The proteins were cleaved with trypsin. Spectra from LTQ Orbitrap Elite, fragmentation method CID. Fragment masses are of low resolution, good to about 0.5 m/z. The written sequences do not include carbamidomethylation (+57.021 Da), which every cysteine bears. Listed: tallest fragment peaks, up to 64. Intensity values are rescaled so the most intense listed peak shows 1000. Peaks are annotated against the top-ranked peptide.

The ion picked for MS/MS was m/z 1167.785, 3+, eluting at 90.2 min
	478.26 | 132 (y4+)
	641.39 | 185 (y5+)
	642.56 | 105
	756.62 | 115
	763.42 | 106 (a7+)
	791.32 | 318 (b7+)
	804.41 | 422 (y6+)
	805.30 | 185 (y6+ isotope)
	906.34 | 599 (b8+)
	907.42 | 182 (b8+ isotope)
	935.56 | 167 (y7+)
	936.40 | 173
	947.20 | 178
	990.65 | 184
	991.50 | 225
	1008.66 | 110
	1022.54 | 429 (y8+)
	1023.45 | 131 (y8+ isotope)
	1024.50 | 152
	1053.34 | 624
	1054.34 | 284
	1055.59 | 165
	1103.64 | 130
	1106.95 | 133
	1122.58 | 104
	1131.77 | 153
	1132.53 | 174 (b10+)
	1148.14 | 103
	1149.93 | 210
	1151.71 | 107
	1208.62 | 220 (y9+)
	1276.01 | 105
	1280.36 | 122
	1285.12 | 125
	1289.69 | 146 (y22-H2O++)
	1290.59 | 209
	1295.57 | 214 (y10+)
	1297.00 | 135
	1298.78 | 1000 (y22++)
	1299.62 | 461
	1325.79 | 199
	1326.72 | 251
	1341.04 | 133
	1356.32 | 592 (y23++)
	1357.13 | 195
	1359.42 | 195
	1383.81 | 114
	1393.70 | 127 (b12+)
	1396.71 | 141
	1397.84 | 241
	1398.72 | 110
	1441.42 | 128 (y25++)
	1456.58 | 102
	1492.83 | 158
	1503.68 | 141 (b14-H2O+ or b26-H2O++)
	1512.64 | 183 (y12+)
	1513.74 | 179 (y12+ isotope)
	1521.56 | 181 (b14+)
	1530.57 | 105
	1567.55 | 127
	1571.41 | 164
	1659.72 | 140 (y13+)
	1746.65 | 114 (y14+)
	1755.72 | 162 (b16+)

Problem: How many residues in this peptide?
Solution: It contains 30 residues.

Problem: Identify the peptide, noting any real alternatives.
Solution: TCACQGLDPETCGASFSFGCSWSMYYNGCK, probability 0.99

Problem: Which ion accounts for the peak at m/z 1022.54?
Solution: Ion: y8+. m/z: 1022.54. Corresponds to the last 8 residues (SMYYNGCK), charge 1+.